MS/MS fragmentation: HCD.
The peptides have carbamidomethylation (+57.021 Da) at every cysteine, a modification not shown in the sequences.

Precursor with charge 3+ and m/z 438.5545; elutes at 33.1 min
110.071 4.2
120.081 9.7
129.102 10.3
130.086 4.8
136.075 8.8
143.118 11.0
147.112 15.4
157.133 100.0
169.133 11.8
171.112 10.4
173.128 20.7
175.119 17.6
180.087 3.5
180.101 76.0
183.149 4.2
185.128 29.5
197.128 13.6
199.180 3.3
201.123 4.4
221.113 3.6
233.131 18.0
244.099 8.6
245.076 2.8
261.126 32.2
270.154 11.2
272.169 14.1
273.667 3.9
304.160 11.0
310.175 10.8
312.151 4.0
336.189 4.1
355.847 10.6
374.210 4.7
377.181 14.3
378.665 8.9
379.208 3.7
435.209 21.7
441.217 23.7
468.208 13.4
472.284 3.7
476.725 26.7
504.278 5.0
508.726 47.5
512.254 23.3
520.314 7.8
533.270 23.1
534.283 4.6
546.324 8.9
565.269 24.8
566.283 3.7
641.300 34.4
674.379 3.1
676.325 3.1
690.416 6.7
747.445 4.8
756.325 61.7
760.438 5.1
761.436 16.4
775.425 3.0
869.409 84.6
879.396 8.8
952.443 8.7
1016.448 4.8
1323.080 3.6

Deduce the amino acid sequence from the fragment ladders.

A neutral mass of 1312.642 Da follows from the precursor at m/z 438.5545 with charge 3+.

In the y series, reading runs from the C-terminus and begins at water plus a proton (19.018):
y1 175.119: +156.101 = R
y2 304.160: +129.041 = E
y3 441.217: +137.057 = H
y4 512.254: +71.037 = A
y5 641.300: +129.046 = E
y6 756.325: +115.025 = D
y7 869.409: +113.084 = L/I
y8 1016.448: +147.039 = M(+15.99)
Step from the final y ion to the whole peptide (MH+): 297.20 = an unresolved gap

Reading, N- to C-terminus: (297.20 Da)M[Oxidation]LDEAHER (unresolved stretches are given as masses). L stands for leucine or isoleucine, which have the same mass.

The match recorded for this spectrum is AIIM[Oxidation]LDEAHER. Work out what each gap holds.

AII accounts for the 297.20 gap (calc. 297.205).
The peptide's calculated mass is 1312.645 Da.

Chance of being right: 0.99
Fragment matches: 110.071 is immonium H | 157.133 is a2 | 175.119 is y1 | 185.128 is b2 | 221.113 is y3²⁺ | 233.131 is IM[Oxidation]-CO internal | 245.076 is DE internal | 261.126 is IM[Oxidation] internal | 304.160 is y2 | 312.151 is y5-H2O²⁺ | 374.210 is IIM[Oxidation] internal | 377.181 is y9³⁺ | 378.665 is y6²⁺ | 435.209 is y7²⁺ | 441.217 is y3 | 476.725 is y8-CH4SO²⁺ | 508.726 is y8²⁺ | 512.254 is y4 | 533.270 is y9-CH4SO²⁺ | 565.269 is y9²⁺ | 641.300 is y5 | 756.325 is y6 | 869.409 is y7 | 952.443 is y8-CH4SO | 1016.448 is y8